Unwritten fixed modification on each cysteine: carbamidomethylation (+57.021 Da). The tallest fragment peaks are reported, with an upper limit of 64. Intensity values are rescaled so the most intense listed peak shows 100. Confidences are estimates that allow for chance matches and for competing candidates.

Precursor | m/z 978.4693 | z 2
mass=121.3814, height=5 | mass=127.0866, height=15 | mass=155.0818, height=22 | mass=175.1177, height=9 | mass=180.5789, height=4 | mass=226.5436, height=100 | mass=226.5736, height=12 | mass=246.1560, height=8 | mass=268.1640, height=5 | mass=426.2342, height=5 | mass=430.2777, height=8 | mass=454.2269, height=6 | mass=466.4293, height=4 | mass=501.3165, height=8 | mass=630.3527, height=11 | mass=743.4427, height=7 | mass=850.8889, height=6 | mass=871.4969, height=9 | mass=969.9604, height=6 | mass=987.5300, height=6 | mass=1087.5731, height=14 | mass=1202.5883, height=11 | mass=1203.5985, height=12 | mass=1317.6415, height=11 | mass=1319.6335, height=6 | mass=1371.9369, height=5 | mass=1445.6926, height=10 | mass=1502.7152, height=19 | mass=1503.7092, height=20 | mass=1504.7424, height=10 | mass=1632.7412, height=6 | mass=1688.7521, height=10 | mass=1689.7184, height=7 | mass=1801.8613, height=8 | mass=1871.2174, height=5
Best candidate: GPLGEGQDDTDQIEAAIAR (very high, 99%)
Mods: none | Molecular formula: C80H130N24O33 | Theoretical neutral mass: 1954.9232 Da | Precursor error: +0.4 ppm | Matched intensity: 57% | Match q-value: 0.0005 | Neutral mass: 1954.924 Da | Specificity: one end was not made by the enzyme
Assigned peaks:
127.09 a2
155.08 b2
175.12 y1
246.16 y2
268.16 b3
426.23 a5
430.28 y4
454.23 b5
501.32 y5
630.35 y6
743.44 y7
871.50 y8
969.96 precursor-NH3^2+
1087.57 y10
1202.59 y11
1203.60 y11 isotope
1317.64 y12
1445.69 y13
1502.72 y14
1503.71 y14 isotope
1688.75 y16
1801.86 y17

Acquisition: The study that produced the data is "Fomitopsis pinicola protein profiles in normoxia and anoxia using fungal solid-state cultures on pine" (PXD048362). Organism: Fomitopsis pinicola. The enzyme used for digestion was trypsin. The instrument in this experiment was Orbitrap Exploris 480.